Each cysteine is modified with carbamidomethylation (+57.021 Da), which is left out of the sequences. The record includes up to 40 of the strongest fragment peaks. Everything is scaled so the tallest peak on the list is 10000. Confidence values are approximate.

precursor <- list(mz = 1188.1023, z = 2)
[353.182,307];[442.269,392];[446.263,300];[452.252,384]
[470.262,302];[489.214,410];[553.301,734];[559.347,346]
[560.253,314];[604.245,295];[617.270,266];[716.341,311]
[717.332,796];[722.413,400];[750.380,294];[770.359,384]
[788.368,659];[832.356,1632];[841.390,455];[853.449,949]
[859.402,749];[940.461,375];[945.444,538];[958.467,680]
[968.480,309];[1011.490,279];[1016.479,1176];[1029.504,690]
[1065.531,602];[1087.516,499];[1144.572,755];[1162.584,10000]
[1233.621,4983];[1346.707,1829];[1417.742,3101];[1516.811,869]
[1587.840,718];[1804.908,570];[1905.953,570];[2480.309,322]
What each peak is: b4-H2O 353.182, a5 442.269, y4 446.263, b5-H2O 452.252, b5 470.262, b6-H2O 553.301, y5 559.347, int. PPDMY 604.245, int. PPDMYL 717.332, y6 722.413, b8-H2O 770.359, b8 788.368, b9-H2O 841.390, y7 853.449, b9 859.402, b10-H2O 940.461, b10 958.467, y8 968.480, b11-H2O 1011.490, b11 1029.504, y9 1065.531, y10-H2O 1144.572, y10 1162.584, y11 1233.621, y12 1346.707, y13 1417.742, y14 1516.811, y15 1587.840, y17 1804.908, y18 1905.953
Proposed sequence: ELAGVTGCAVAIAPPDMYLDLAK
How sure: almost certain
PTMs: only the fixed ones
Chemical formula: C105H171N25O33S2
Calculated mass: 2374.1913 Da
Precursor error: -0.5 ppm
Cleavages seen: 14 of 22
From protein: Triosephosphate isomerase (tpiA, Q9Z6B9)
Protein positions: 29-51
Organism: Enterobacter cloacae
Neutral mass: 2374.190 Da
Order taken from the database: E1-V5, G7-C8, D20-K23

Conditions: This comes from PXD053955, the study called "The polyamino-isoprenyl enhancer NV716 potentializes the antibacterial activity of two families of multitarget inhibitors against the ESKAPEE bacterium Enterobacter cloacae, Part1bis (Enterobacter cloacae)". In terms of species, the sample is from Enterobacter cloacae. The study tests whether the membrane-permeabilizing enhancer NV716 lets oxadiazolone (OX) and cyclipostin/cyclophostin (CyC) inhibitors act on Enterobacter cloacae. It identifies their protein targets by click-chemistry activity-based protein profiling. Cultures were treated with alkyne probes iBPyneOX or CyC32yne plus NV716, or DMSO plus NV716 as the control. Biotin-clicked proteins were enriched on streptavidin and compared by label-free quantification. Sample details: strain: ATCC 23355; material: cell lysate; extract: streptavidin enrichment of click-labelled proteins. The peptides result from digestion with trypsin. Data were collected on Q Exactive Plus. Charge deconvolution was applied to those fragments whose charge was readable.